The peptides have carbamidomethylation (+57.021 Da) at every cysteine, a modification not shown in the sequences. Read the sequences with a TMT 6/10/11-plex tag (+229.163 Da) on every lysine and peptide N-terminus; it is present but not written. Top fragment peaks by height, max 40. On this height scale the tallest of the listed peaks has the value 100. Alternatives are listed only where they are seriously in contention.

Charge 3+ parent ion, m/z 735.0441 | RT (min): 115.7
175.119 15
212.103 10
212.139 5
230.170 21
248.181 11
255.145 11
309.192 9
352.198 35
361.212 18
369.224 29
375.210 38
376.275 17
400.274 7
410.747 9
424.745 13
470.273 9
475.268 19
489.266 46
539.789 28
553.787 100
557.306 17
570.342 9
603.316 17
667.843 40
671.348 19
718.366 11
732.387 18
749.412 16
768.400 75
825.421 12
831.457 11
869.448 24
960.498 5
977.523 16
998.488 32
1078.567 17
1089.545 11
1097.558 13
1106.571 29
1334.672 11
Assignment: RSFEVEEVETPNSTPPR - 99%
Theoretical neutral mass: 2202.1120 Da
Precursor mass error: -0.7 ppm
Intensity explained: 83%
Backbone bonds with an ion: 12 of 16
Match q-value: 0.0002
Species: Homo sapiens
Residues the ladder does not order: R1-E4
Marked peaks:
175.119  y1
212.103  internal PN
230.170  whole tag
255.145  y2-NH3
352.198  y3-NH3
369.224  y3
375.210  b4++
424.745  b5++
470.273  y4
489.266  b6++
553.787  b7++
557.306  y5
603.316  b8++
667.843  b9++
671.348  y6
718.366  b10++
732.387  b4-NH3
749.412  b4
768.400  y7
831.457  b5-NH3
869.448  y8
960.498  b6-NH3
977.523  b6
998.488  y9
1078.567  a7
1089.545  b7-NH3
1097.558  y10
1106.571  b7
1334.672  b9

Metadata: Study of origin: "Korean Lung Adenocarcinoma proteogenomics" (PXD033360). Organism: Homo sapiens. Cryo-pulverized tissue lysed in 8 M urea, reduced, alkylated, LysC/trypsin digested, TMT 10-plex labelled, high-pH reversed-phase fractionated (24 fractions), nanoLC C18 50 cm, 180 min gradient, Q Exactive DDA HCD. The protease used was trypsin. The spectra come from Q Exactive, and fragmentation was by HCD.